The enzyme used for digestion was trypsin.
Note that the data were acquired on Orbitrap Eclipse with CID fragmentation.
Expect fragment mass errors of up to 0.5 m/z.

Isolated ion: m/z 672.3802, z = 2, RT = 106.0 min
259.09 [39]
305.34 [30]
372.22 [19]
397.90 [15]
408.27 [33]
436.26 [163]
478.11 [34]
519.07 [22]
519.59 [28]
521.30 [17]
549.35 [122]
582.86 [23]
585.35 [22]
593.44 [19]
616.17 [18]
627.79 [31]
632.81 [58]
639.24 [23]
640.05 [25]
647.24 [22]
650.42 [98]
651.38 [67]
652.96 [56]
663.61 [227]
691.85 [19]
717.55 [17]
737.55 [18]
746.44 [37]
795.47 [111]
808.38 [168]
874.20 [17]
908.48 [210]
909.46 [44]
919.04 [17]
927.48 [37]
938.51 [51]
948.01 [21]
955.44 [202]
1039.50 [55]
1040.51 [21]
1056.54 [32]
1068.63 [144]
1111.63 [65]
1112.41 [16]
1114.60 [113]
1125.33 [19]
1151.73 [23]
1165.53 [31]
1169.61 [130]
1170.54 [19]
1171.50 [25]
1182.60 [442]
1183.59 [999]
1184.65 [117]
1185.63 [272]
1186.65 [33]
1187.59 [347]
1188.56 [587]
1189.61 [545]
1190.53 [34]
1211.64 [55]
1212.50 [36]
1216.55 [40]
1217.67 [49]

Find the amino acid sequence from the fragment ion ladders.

The precursor sits at m/z 672.3802 with charge 2+, so the neutral mass is 1342.746 Da.

We read the b series from the N-terminus, starting from a proton (1.007):
b1 436.26: +435.25 = M with the terminal +304.21
b2 549.35: +113.09 = L/I
b4 808.38: +259.03 = a gap that may be C(+57.02) + V, or M + Q (this step gives no order)
b5 955.44: +147.06 = F
b6 1068.63: +113.19 = L/I
b7 1169.61: +100.98 = T
Subtract the last b ion from the whole peptide (MH+, less water): 156.13 = R

These singly charged ions give only part of the sequence: [TMTpro]-ML<259.03>FLTR. L stands for leucine or isoleucine, which have the same mass.

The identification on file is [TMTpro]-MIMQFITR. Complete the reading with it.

259.03 = MQ (calculated 259.099)
Calculated mass 1342.743 Da; observed 1342.746 Da.

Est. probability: 99%
Annotated peaks:
y6+: 795.47
y7+ +I: 908.48
b1+ +[TMTpro]-M: 436.26
b2+ +I: 549.35
b4+ +MQ: 808.38
b5+ +F: 955.44
b6+ +I: 1068.63
b7+ +T: 1169.61
y2-NH3+: 259.09
y5-NH3+: 647.24
b5-NH3+: 938.51
b7-H2O+: 1151.73
a1+: 408.27
a2+: 521.30
a5+: 927.48
precursor-H2O++: 663.61
y7+ M+1: 909.46
b7+ M+1: 1170.54